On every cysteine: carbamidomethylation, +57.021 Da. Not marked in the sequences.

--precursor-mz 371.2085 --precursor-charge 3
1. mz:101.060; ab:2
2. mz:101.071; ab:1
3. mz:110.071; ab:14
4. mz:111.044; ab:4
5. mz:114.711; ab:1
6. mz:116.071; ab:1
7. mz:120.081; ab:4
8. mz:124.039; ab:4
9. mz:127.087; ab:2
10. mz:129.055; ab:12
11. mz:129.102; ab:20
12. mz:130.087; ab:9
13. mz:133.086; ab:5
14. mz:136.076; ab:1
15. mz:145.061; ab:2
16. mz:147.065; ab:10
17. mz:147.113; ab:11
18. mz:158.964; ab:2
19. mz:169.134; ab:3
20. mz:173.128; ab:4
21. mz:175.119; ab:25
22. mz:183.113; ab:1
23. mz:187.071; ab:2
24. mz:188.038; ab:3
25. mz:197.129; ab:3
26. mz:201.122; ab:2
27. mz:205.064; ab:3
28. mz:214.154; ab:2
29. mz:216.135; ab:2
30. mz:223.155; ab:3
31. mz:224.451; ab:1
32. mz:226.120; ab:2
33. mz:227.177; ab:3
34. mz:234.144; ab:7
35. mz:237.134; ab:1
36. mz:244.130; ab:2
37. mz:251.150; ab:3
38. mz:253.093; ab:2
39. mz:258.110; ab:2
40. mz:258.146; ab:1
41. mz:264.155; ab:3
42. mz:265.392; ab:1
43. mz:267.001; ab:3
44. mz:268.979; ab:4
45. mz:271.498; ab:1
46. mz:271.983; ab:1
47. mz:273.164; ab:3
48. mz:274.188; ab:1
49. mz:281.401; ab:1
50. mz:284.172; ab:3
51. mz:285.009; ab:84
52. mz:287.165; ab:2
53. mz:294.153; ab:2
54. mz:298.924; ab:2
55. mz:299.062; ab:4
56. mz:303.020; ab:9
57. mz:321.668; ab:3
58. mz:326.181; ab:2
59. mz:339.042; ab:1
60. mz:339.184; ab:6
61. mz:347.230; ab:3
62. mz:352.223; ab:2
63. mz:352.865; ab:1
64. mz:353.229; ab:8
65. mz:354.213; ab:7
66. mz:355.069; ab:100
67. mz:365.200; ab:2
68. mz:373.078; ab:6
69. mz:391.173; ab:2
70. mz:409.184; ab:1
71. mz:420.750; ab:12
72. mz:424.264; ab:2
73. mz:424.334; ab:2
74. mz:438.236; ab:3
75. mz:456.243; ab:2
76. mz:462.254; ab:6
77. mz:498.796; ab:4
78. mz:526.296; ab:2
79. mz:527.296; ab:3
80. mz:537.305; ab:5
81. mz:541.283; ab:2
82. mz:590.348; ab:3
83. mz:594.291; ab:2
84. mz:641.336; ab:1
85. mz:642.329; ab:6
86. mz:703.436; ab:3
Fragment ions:
y1+ +K: 147.113
y2+ +S: 234.144
y3+ +L: 347.230
y4+ +D: 462.254
y5+ +K: 590.348
y6+ +I: 703.436
y6++: 352.223
y7++ +H: 420.750
y9++ +GV: 498.796
b4+: 409.184
y1-H2O+: 129.102
y1-NH3+: 130.087
y2-H2O+: 216.135
y5-NH3++: 287.165
b4-H2O+: 391.173
a2+: 145.061
a3+: 244.130
prec-H2O+++: 365.200
imm H: 110.071
Call: DGVHIKDLSK, confident
Modified residues: none
Formula: C48H82N14O16
Mass error: +0.3 ppm
Intensity explained: 21%
Backbone bonds with an ion: 8 of 9
Neutral mass: 1110.604 Da

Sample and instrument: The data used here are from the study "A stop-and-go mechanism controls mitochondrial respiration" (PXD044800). Source organism: Saccharomyces cerevisiae. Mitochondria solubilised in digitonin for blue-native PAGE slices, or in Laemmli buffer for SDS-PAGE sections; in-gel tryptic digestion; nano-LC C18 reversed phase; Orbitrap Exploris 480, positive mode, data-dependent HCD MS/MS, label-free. Sample details: material: mitochondria. Digestion protease: trypsin. MS instrument: Orbitrap Exploris 480.